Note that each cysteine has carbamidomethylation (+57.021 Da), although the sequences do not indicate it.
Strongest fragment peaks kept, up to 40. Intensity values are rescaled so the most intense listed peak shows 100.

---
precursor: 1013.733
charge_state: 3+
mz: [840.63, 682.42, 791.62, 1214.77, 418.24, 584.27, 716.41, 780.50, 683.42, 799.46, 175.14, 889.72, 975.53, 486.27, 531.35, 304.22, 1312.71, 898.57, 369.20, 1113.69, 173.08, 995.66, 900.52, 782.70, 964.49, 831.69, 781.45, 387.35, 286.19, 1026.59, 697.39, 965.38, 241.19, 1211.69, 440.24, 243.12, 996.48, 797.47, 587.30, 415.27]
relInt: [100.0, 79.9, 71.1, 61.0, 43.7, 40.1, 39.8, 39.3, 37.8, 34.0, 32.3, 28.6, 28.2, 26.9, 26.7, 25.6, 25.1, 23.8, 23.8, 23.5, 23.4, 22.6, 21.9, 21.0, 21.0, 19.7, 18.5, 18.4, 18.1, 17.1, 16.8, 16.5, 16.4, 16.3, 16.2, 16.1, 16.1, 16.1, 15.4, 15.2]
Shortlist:
1) TALETESQDSAEPSGSEEES(ph)DPVS(ph)LER (40%)
2) TALETESQDSAEPS(ph)GSEEESDPVS(ph)LER (30%)
3) TALETESQDSAEPSGS(ph)EEESDPVS(ph)LER (15%)
4) TALETESQDS(ph)AEPSGSEEESDPVS(ph)LER (5%)
Too few site-determining ions to place the modification firmly.
From protein: Nestin (NES, P48681)
Residues: 1483-1509
Taxon: Homo sapiens
Measured neutral mass: 3038.177 Da
Annotation, taking the likeliest candidate:
mz,ion
173.08,b2
175.14,y1
286.19,b3
304.22,y2
387.35,a4
415.27,b4
486.27,y4-H3PO4
584.27,y4
682.42,y6-H3PO4
780.50,y6
781.45,y6+i
797.47,y7-H3PO4 or y13(2+)
840.63,y15-H3PO4(2+) or y14(2+)
889.72,y15(2+)
964.49,y8-H3PO4
965.38,y8-H3PO4+i
975.53,b9

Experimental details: This sample is of Homo sapiens origin. Conditions of this sample: material: fresh frozen brain tissue; clinical group: glioblastoma multiforme. Instrument used: Orbitrap Fusion Lumos. The fragment scans are low resolution (about ±0.5 m/z).